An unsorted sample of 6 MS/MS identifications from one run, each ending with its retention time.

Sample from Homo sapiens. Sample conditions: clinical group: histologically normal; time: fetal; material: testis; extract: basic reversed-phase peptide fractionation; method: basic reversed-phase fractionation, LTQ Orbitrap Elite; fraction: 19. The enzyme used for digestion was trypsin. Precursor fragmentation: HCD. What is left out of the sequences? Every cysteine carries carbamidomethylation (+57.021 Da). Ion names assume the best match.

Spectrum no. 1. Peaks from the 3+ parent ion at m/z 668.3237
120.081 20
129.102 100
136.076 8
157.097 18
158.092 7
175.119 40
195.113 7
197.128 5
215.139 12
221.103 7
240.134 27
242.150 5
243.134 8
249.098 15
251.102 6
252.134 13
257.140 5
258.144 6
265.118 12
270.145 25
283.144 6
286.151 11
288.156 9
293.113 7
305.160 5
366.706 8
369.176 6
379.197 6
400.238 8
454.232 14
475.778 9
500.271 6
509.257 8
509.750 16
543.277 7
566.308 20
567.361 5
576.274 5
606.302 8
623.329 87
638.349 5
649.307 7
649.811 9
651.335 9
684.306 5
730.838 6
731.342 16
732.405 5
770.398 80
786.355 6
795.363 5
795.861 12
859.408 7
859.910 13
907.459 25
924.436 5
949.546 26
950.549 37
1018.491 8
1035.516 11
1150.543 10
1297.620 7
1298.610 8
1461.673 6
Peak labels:
F immonium	120.081
a1	129.102
Y immonium	136.076
b1	157.097
y1-NH3	158.092
y1	175.119
a2	258.144
int. EY-CO	265.118
int. EY	293.113
y2-NH3	305.160
y7^2	454.232
y8-NH3^2	509.750
b4	543.277
y4	566.308
y5-NH3	606.302
y5	623.329
y10^2	649.307
y10^2 M+1	649.811
y11^2	730.838
y6	770.398
y12-H2O^2	786.355
y12^2	795.363
y13^2	859.408
y13^2 M+1	859.910
y7	907.459
y8-NH3	1018.491
y8	1035.516
y9	1150.543
y10	1297.620
Likeliest peptide: (+43.01)-LEKEYFDQHFGPFFR
Assignment confidence: very strong
Eluted at 59.7 min

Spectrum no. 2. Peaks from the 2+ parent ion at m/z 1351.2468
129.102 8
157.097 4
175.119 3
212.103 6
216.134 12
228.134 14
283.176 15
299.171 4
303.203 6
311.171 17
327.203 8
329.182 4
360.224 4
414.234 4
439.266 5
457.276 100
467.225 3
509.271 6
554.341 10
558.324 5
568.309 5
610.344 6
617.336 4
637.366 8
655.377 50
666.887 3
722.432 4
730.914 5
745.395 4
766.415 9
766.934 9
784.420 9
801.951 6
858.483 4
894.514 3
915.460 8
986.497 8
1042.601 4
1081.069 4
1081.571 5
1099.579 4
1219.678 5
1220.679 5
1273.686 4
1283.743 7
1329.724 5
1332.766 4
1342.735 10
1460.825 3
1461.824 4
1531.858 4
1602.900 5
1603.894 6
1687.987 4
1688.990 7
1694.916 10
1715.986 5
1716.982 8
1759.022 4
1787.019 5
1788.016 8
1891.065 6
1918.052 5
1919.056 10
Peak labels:
y1-H2O	129.102
int. GV	157.097
int. PGG	212.103
int. QV	228.134
b3	299.171
y3	303.203
int. PGGV	311.171
int. AALA	327.203
y4	360.224
y5	457.276
int. PTPGGV	509.271
b5	554.341
y6	558.324
y7-H2O	637.366
y7	655.377
b13^2	666.887
b7	722.432
b14^2	730.914
y8-H2O	766.415
y8	784.420
b16^2	801.951
y9	915.460
y10	986.497
y11-H2O	1081.571
y11	1099.579
b12	1219.678
b12 M+1	1220.679
b13	1332.766
precursor-NH3^2	1342.735
b14	1460.825
b14 M+1	1461.824
b15	1531.858
b16	1602.900
b16 M+1	1603.894
a17	1687.987
a17 M+1	1688.990
b17	1715.986
b17 M+1	1716.982
a18	1759.022
b18	1787.019
b18 M+1	1788.016
b19	1918.052
b19 M+1	1919.056
Likeliest peptide: GLQVRPAPLSAELQAALAMEPTPGGVK
Assignment confidence: very strong
Eluted at 59.7 min

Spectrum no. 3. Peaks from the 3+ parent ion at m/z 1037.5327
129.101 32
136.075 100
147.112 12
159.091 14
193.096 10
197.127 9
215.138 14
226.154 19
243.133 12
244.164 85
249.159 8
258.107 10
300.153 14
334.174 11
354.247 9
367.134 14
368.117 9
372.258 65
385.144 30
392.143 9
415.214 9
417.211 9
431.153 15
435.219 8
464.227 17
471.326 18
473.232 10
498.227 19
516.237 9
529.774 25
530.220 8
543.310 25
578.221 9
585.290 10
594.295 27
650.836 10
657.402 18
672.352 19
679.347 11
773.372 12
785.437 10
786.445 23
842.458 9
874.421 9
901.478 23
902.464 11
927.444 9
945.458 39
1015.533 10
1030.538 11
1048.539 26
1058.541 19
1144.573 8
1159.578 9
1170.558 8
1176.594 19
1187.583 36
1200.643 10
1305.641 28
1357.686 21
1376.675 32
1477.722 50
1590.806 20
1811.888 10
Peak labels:
y1-H2O	129.101
Y immonium	136.075
y1	147.112
W immonium	159.091
int. TL-H2O	197.127
int. TL	215.138
y2-H2O	226.154
int. IE	243.133
y2	244.164
int. EQ	258.107
int. ELG	300.153
int. LGY	334.174
y3-H2O	354.247
y3	372.258
b4-H2O	385.144
int. FDE	392.143
int. ETAI	415.214
int. DEW	431.153
int. GYLT	435.219
b9-H2O^2	464.227
y4	471.326
b9^2	473.232
b5-H2O	498.227
b5	516.237
b10^2	529.774
int. DEWV	530.220
int. FDEW	578.221
b11-H2O^2	585.290
b11^2	594.295
b12^2	650.836
y5	657.402
b13^2	679.347
b7	773.372
y6	786.445
b8	874.421
y7	901.478
b9-H2O	927.444
b9	945.458
y8-H2O	1030.538
y8	1048.539
b10	1058.541
y9-NH3	1159.578
b11-NH3	1170.558
y9	1176.594
b11	1187.583
y10	1305.641
b13	1357.686
y11	1376.675
y12	1477.722
y13	1590.806
Likeliest peptide: (+43.01)-NGSTLKETAIELGYLTAEQFDEWVKPK
Assignment confidence: very strong
Eluted at 78.5 min

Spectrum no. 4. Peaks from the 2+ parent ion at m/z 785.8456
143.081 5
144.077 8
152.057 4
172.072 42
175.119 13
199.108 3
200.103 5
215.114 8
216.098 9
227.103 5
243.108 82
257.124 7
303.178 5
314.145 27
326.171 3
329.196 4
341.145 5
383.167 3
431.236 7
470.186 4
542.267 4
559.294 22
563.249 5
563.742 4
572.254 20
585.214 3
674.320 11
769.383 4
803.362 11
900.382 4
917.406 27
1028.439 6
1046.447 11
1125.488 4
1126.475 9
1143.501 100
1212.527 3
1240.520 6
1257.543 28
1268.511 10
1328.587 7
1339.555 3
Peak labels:
int. AA	143.081
a2	144.077
b2	172.072
y1	175.119
int. PE-CO	199.108
a3	215.114
int. PE	227.103
b3	243.108
int. QQ	257.124
y2	303.178
b4	314.145
int. NPE	341.145
y3	431.236
int. PENE	470.186
y4-NH3	542.267
y4	559.294
y9-H2O^2	563.249
y9-NH3^2	563.742
y9^2	572.254
int. PENED	585.214
y5	674.320
y6	803.362
y7-NH3	900.382
y7	917.406
y8-H2O	1028.439
y8	1046.447
y9-H2O	1125.488
y9-NH3	1126.475
y9	1143.501
y10-NH3	1240.520
y10	1257.543
b12	1268.511
y11	1328.587
Likeliest peptide: (+43.01)-GAAANPENEDQQQR
Assignment confidence: very strong
Eluted at 18.9 min

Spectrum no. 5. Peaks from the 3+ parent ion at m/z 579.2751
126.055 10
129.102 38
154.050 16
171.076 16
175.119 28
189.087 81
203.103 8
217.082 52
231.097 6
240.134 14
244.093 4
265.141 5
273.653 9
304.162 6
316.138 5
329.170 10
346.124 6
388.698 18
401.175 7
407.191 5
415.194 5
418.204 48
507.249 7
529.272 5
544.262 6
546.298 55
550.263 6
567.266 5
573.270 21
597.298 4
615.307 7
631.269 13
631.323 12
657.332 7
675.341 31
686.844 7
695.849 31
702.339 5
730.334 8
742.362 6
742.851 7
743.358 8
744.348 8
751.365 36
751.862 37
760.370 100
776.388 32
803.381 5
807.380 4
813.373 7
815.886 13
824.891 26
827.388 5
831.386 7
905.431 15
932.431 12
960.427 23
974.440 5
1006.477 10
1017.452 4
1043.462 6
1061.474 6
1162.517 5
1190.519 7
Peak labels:
y1	175.119
a2	189.087
int. TE-CO	203.103
b2	217.082
int. TE	231.097
int. NE	244.093
y4-NH3^2	265.141
y4^2	273.653
y2	304.162
b5^2	316.138
y5-H2O^2	329.170
b3	346.124
y6^2	388.698
y3-NH3	401.175
b7-H2O^2	407.191
int. EER	415.194
y3	418.204
y12^3	507.249
y4-NH3	529.272
y4	546.298
y13^3	550.263
precursor-H2O^3	573.270
b5	631.269
y10^2	631.323
y5-H2O	657.332
y5	675.341
y11-H2O^2	686.844
y11^2	695.849
a6	702.339
b6	730.334
y12-H2O^2	751.365
y12-NH3^2	751.862
y12^2	760.370
y6	776.388
b7-H2O	813.373
y13-H2O^2	815.886
y13^2	824.891
b7	831.386
y7	905.431
a8	932.431
b8	960.427
y8	1006.477
b9-H2O	1043.462
b9	1061.474
a10	1162.517
b10	1190.519
Likeliest peptide: SEEERVTETQ(+0.98)KNER
Assignment confidence: very strong
Eluted at 14.9 min

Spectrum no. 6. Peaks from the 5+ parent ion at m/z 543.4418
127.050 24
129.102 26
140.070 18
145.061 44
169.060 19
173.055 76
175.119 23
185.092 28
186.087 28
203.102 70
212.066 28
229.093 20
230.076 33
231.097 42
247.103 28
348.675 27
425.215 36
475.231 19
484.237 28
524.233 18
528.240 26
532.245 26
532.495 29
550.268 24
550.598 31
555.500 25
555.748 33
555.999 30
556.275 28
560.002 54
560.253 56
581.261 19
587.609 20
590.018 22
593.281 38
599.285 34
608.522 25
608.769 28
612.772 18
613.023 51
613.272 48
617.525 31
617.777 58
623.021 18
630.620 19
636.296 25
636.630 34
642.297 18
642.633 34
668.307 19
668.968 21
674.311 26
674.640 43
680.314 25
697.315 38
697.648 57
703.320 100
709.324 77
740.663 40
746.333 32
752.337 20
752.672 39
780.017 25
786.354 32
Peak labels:
a2	145.061
b2	173.055
y1	175.119
b3-H2O	212.066
b3	230.076
y5^2	348.675
y3	425.215
y7-H2O^2	475.231
y7^2	484.237
y13^3	556.275
y14^3	599.285
y15^3	642.297
y15^3 M+1	642.633
y10-NH3^2	668.307
y16^3	680.314
y17^3	709.324
y18^3	752.337
y18^3 M+1	752.672
Likeliest peptide: DGGQTESNEEGKENRDRDRDYSR
Assignment confidence: very strong
Eluted at 12.3 min